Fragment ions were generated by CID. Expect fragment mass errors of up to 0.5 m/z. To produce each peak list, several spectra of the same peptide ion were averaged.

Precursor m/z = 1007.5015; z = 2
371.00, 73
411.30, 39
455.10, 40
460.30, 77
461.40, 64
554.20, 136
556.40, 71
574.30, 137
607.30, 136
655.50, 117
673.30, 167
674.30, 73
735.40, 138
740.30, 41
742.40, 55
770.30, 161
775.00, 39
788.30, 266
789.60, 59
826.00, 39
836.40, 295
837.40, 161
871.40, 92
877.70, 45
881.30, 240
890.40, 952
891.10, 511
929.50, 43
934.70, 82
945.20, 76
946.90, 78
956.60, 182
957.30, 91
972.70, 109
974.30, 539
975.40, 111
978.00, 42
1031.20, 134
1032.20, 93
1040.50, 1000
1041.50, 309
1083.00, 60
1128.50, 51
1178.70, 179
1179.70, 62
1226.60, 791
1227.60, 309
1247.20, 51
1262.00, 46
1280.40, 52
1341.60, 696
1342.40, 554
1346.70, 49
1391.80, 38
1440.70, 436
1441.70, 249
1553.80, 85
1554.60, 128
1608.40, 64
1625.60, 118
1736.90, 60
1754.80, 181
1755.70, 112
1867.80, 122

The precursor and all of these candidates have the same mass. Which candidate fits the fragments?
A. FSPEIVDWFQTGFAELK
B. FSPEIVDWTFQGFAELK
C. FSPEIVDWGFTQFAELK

C, that is, FSPEIVDWGFTQFAELK. The matched b and y ions number 17 for A, 17 for B and 21 for C.

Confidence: 0.99
Fragment matches:
460.30 y4+
607.30 y5+
735.40 y6+
836.40 y7+
1040.50 y9+
1226.60 y10+
1341.60 y11+
1440.70 y12+
1553.80 y13+
890.40 y15++
574.30 b5+
673.30 b6+
788.30 b7+
974.30 b8+
1178.70 b10+
1554.60 b13+
1625.60 b14+
1754.80 b15+
1867.80 b16+
556.40 b5-H2O+
770.30 b7-H2O+
1736.90 b15-H2O+
674.30 b6+ 13C
837.40 y7+ 13C
975.40 b8+ 13C
1041.50 y9+ 13C
1179.70 b10+ 13C
1227.60 y10+ 13C
1342.40 y11+ 13C
1441.70 y12+ 13C
1755.70 b15+ 13C